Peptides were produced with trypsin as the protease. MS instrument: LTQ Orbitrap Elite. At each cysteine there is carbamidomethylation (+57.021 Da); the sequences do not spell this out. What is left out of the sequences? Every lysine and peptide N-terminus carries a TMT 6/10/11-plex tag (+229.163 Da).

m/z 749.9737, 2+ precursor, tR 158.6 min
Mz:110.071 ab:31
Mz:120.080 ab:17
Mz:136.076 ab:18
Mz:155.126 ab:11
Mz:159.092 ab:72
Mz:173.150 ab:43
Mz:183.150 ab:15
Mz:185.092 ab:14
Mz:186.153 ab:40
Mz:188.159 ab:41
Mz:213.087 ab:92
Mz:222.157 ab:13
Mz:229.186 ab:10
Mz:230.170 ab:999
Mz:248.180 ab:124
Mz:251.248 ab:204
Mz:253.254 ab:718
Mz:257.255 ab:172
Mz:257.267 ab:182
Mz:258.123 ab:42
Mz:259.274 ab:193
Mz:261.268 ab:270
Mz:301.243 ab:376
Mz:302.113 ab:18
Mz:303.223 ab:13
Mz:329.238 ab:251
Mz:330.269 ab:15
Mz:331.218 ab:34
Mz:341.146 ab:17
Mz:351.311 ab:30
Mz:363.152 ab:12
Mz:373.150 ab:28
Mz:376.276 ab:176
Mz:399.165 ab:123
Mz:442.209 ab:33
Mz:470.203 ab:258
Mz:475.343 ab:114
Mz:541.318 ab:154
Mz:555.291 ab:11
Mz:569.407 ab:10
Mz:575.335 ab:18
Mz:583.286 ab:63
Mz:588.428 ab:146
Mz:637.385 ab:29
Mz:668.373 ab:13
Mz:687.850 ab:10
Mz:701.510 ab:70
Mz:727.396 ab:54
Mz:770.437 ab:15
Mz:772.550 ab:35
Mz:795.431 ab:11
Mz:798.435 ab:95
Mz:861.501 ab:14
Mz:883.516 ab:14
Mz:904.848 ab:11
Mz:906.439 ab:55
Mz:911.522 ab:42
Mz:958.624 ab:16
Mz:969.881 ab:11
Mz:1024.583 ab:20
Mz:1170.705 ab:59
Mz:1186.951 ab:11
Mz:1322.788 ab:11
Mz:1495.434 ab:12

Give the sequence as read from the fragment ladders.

The neutral mass calculated from the precursor m/z 749.9737 and charge 2+ is 1497.933 Da.

With water plus a proton (19.018) as the starting point, the y ladder from the C-terminus reads:
y1 376.276: +357.258 = K(+229.16)
y2 475.343: +99.067 = V
y3 588.428: +113.085 = L/I
y4 701.510: +113.082 = L/I
y5 772.550: +71.040 = A
y6 958.624: +186.074 = W
y8 1170.705: +212.081 = a gap, perhaps D + P
Final y -> MH+: 328.24 = V with the terminal +229.16

For the b series, read from the N-terminus and start from a proton (1.007):
b1 329.238: +328.231 = V with the terminal +229.16
b3 541.318: +212.080 = a gap, perhaps D + P
b4 727.396: +186.078 = W
b5 798.435: +71.039 = A
b6 911.522: +113.087 = L/I
End of the b ladder to MH+ - H2O: 569.41 = a gap, not read here

Partial sequence: V[212.080]WALLVK. L is written for L/I.

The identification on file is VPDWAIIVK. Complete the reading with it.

212.080: PD, 212.080 by calculation
The peptide's calculated mass is 1497.932 Da.

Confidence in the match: very high, 99%
Matched peaks:
- 230.170: intact tag
- 301.243: a1
- 470.203: PDWA internal
- 329.238: b1
- 376.276: y1
- 541.318: b3
- 588.428: y3
- 399.165: PDW internal
- 475.343: y2
- 798.435: b5
- 159.092: imm W
- 701.510: y4
- 583.286: PDWAI internal
- 1170.705: y8
- 727.396: b4
- 911.522: b6
- 772.550: y5
- 373.150: DWA internal
- 958.624: y6
- 770.437: a5